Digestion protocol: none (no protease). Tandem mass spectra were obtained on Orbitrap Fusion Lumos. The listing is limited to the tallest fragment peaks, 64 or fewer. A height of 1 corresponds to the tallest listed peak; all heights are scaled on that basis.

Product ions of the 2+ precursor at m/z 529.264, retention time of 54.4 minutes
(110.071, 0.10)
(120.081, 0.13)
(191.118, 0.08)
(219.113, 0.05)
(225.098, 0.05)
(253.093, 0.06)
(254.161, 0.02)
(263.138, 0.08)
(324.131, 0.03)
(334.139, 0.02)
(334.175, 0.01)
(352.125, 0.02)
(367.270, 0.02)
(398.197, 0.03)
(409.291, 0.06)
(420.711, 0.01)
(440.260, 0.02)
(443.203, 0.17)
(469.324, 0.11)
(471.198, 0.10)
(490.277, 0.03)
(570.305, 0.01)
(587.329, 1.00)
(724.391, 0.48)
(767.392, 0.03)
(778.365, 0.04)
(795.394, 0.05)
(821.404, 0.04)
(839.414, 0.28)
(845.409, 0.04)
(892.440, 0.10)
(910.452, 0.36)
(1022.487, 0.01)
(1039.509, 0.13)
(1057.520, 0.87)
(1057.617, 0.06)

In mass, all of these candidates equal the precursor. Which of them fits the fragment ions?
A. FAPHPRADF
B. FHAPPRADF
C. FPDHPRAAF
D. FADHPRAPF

D: FADHPRAPF.

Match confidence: 0.99
Ions assigned: 263.14 (y2) | 334.18 (y3) | 490.28 (y4) | 587.33 (y5) | 724.39 (y6) | 839.41 (y7) | 910.45 (y8) | 219.11 (b2) | 334.14 (b3) | 471.20 (b4) | 795.39 (b7) | 398.20 (b7(2+)) | 892.44 (b8) | 570.31 (y5-17) | 821.40 (y7-18) | 778.37 (b7-17) | 191.12 (a2) | 443.20 (a4) | 767.39 (a7) | 1057.52 (precursor) | 225.10 (int. DH-28) | 253.09 (int. DH) | 254.16 (int. PR) | 324.13 (int. ADH) | 110.07 (Imm-H) | 120.08 (Imm-F)